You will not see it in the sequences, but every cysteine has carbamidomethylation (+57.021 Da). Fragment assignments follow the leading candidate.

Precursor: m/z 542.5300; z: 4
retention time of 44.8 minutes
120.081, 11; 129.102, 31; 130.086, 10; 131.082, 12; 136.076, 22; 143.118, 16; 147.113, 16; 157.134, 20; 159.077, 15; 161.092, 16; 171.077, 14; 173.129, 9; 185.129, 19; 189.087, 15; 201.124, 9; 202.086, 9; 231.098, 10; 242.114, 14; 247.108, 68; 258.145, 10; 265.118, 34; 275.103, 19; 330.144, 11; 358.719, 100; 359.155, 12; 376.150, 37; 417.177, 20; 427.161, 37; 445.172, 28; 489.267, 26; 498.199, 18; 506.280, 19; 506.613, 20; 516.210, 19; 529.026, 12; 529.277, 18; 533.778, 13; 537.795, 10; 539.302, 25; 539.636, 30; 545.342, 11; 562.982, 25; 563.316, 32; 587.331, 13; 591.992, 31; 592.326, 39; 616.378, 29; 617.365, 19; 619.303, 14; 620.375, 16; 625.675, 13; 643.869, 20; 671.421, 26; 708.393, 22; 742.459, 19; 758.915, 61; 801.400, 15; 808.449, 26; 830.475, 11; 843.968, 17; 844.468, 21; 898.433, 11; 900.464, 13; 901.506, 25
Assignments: 129.10 is y(1)-H2O, 130.09 is y(1)-NH3, 131.08 is int SA-CO, 136.08 is Y immonium, 147.11 is y(1), 159.08 is int SA, 161.09 is int TS-CO, 171.08 is int TS-H2O, 173.13 is int VT-CO, 189.09 is int TS, 201.12 is int VT, 231.10 is int TE, 258.15 is y(2)-H2O, 265.12 is a(2), 275.10 is b(2)-H2O, 358.72 is y(6)++, 359.16 is int KDD, 376.15 is b(3)-H2O, 489.27 is y(4), 506.28 is y(13)+++, 506.61 is y(13)+++ 13C, 529.28 is y(9)-NH3++, 537.80 is y(9)++, 539.30 is y(14)+++, 539.64 is y(14)+++ 13C, 562.98 is y(15)+++, 563.32 is y(15)+++ 13C, 587.33 is y(10)++, 591.99 is y(16)+++, 592.33 is y(16)+++ 13C, 617.37 is y(5), 625.68 is y(17)+++, 643.87 is y(11)++, 708.39 is y(12)++, 758.92 is y(13)++, 808.45 is y(14)++, 843.97 is y(15)++, 844.47 is y(15)++ 13C
Interpretation: EYTSAVTELVKDDVKNVEK, probability 0.90
Calculated mass: 2166.1056 Da
Precursor mass error: -6.8 ppm
Cleavages seen: 13 of 18
Protein match: Dynein axonemal intermediate chain 7 (DNAI7, Q6TDU7)
Measured neutral mass: 2166.091 Da

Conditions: The origin of the sample is Homo sapiens. Protease: trypsin. MS2 fragmentation method: HCD.